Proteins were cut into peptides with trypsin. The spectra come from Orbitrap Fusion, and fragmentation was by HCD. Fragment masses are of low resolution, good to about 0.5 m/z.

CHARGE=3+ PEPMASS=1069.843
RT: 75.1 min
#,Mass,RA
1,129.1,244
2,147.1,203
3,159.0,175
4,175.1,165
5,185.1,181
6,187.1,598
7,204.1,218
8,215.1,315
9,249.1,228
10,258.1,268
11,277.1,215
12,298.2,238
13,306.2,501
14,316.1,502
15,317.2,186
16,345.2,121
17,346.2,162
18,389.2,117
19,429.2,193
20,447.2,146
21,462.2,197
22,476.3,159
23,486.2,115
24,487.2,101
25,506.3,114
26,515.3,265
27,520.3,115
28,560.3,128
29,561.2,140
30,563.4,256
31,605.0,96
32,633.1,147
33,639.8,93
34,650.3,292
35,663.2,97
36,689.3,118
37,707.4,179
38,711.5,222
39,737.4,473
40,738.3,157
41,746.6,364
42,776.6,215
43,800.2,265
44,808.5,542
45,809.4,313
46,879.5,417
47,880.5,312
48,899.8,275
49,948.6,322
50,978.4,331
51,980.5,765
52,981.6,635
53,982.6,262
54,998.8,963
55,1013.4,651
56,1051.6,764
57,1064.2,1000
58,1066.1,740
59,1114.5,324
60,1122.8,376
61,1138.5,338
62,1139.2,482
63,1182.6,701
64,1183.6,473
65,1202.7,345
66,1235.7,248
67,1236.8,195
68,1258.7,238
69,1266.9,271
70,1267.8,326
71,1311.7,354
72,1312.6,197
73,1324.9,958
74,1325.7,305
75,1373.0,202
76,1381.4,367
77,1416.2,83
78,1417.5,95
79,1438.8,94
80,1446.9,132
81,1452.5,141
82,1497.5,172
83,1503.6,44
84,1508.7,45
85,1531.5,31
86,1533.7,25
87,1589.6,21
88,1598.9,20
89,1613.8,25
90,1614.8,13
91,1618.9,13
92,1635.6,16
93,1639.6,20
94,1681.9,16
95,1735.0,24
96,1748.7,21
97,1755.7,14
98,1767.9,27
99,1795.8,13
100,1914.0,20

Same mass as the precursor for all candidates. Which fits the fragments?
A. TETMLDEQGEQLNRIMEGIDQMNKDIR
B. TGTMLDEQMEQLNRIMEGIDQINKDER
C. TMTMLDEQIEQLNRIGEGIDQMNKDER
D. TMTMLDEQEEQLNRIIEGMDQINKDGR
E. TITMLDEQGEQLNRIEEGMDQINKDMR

Option E. A count of matched b and y ions gives 8 for A, 4 for B, 2 for C, 3 for D and 18 for E.

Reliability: near certain, 99%
Interpreted peaks: 175.1 (y1), 187.1 (a2), 215.1 (b2), 298.2 (b3-H2O), 306.2 (y2), 316.1 (b3), 429.2 (b4-H2O), 447.2 (b4), 560.3 (b5), 663.2 (y5), 737.4 (b13^2+), 776.6 (y6), 998.8 (y25^3+), 1064.2 (prec-H2O^3+), 1138.5 (y19^2+), 1202.7 (y20^2+), 1324.9 (y22^2+), 1381.4 (y23^2+), 1446.9 (y24^2+), 1497.5 (y25^2+), 1735.0 (y14)